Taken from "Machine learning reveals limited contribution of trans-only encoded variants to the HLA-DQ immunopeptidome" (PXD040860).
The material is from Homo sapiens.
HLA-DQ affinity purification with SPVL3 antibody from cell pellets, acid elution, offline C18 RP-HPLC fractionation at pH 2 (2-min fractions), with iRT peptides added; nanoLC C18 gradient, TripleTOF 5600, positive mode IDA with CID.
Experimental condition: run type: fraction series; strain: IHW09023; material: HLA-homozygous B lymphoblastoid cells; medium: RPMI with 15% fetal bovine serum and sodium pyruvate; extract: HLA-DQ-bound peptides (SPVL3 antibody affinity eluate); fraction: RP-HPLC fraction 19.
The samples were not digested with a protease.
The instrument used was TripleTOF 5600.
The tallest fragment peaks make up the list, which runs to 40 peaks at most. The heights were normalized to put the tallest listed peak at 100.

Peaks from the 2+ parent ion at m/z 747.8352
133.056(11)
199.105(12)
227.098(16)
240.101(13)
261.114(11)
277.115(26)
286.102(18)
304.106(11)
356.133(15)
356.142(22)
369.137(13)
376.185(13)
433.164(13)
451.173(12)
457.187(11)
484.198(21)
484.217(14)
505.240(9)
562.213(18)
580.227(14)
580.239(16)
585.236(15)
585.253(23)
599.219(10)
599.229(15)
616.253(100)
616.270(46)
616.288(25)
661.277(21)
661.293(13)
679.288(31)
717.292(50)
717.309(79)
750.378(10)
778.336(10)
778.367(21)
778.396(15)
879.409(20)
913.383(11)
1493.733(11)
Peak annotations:
133.06  y1 +N
261.11  y2 +Q
616.25  y5 +PEE
717.31  y6 +T
304.11  b3 +SSE
451.17  b4 +F
580.23  b5 +E
679.29  b6 +V
778.37  b7 +V
879.41  b8 +T
599.23  y5-NH3
286.10  b3-H2O
433.16  b4-H2O
562.21  b5-H2O
661.28  b6-H2O
199.11  TP internal
227.10  PE internal
277.12  EF internal
356.14  PEE internal
376.19  FEV internal
457.19  TPEE internal
484.20  PEEQ internal
Suggested sequence: SSEFEVVTPEEQN
Confidence: 0.99
Runners-up: none found
Molecular formula: C63H95N15O27
Intensity explained: 62%
Cleavages seen: 8 of 12
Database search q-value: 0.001
From protein: TNFAIP3-interacting protein 1 (TNIP1, Q15025)
Protein's organism: Homo sapiens
Order not fixed by the main ion series: S1-E3, P9-E11